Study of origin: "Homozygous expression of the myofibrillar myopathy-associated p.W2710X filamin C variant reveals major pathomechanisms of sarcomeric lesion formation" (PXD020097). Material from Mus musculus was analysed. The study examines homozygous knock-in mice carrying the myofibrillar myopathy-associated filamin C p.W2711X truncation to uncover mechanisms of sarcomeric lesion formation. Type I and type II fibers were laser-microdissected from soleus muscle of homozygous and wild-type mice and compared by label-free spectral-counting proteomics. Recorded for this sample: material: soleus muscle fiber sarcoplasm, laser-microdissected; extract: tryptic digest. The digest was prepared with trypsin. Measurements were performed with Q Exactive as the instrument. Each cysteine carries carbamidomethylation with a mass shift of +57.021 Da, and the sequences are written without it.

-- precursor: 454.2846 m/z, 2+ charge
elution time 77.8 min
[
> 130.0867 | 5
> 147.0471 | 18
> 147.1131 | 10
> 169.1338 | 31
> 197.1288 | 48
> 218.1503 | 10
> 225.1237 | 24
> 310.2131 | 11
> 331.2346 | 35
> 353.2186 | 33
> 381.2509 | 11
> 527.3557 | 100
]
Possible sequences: {"[Gln->pyro-Glu]-QLGVPVIAK": "99%"}
Modifications: cyclisation to pyroglutamate on the N-terminus
Calculated monoisotopic mass: 906.5539 Da
Cleavages seen: 5 of 8
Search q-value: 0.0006
Source protein: Titin (Ttn, A2ASS6)
Location: 27170-27178
Order not shown by the fragments: Q1-L2, G3-V4, P5-V6
Assigned peaks: y1-NH3 130.0867, y1 147.1131, a2 197.1288, y2 218.1503, b2 225.1237, PVI internal 310.2131, y3 331.2346, GVPV internal 353.2186, PVIA internal 381.2509, y5 527.3557